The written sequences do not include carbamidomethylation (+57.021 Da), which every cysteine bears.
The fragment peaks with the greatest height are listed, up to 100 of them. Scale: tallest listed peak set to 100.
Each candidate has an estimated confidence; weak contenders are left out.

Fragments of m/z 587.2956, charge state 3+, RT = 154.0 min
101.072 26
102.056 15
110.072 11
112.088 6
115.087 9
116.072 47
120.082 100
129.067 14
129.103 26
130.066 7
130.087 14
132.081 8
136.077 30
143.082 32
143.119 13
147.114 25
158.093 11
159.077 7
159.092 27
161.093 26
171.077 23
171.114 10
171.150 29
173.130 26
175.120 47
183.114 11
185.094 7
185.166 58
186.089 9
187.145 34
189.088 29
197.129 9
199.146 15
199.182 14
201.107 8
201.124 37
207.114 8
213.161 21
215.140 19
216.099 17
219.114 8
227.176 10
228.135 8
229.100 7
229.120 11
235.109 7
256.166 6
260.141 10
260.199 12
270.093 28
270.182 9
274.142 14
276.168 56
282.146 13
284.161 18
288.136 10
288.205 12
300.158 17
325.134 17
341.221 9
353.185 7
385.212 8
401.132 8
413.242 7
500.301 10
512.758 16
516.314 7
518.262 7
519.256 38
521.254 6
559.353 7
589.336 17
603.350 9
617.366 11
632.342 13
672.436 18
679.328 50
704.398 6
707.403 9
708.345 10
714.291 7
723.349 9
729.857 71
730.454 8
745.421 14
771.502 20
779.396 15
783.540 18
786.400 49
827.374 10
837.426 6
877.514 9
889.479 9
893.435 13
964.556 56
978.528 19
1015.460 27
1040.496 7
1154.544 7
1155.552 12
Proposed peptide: STLTWFAADLINETR + a sodium ion in place of a proton (+21.982 Da) (site open) - 0.90
Measured neutral mass: 1758.865 Da
Assigned peaks: 175.120: y1, 276.168: y2, 519.256: y4, 632.342: y5, 745.421: y6, 512.758: y9^2, 679.328: y11^2, 729.857: y12^2, 786.400: y13^2, 189.088: b2, 1015.460: b9, 158.093: y1-NH3, 1154.544: y10-NH3, 171.077: b2-H2O, 284.161: b3-H2O, 385.212: b4-H2O, 161.093: a2, 341.221: int(LIN), 102.056: immonium E, 112.088: immonium R-NH3, 120.082: immonium F, 159.092: immonium W

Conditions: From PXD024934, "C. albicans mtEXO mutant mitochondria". Sampled organism(s): Candida albicans. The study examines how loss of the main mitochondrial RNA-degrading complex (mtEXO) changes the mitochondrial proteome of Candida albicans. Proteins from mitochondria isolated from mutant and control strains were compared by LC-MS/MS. Experimental condition: material: isolated mitochondria; extract: FASP trypsin digest. Protein digestion was performed with trypsin. Instrument: LTQ Orbitrap Elite (fragmentation by HCD).